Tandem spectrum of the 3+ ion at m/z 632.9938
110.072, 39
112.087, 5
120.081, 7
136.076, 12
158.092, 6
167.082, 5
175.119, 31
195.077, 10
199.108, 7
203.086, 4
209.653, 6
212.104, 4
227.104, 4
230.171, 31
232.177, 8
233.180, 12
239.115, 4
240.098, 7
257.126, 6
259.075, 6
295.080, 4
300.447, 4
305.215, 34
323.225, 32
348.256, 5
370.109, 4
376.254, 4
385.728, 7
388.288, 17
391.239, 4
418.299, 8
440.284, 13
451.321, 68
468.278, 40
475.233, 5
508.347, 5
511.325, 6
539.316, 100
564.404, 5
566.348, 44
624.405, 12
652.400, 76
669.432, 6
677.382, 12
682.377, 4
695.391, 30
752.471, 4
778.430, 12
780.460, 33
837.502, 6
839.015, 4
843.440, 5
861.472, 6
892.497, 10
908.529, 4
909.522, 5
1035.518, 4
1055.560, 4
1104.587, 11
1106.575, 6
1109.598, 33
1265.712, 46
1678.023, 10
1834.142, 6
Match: [TMTpro]-YAIQQM[Oxidation]M[Oxidation]EDK[TMTpro] - 0.99
Modified residues: a TMTpro tag on the N-terminus, oxidation on M6, oxidation on M7 and a TMTpro tag on K10 | Formula: C69[13C]14H135N15[15N]4O26S2 | Calculated mass: 1895.9618 Da | Precursor error: -1.2 ppm | Bond coverage: 8 of 9 | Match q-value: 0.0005 | Protein's organism: Homo sapiens | Observed mass: 1895.960 Da
Peaks accounted for: 136.076: Imm-Y; 257.126: QQ internal; 295.080: M[Oxidation]M[Oxidation] internal; 305.215: whole tag; 440.284: a1; 451.321: y1; 468.278: b1; 511.325: a2; 539.316: b2; 566.348: y2; 624.405: a3; 652.400: b3; 677.382: y3-H2O; 695.391: y3; 778.430: y4-CH4SO; 780.460: b4; 1055.560: b6

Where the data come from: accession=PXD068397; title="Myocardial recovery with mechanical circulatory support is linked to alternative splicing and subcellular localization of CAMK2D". The sample was sourced from Homo sapiens. The sample was digested using trypsin. Instrument: Q Exactive HF-X. The software merged each recognised isotope cluster into one peak at charge 1.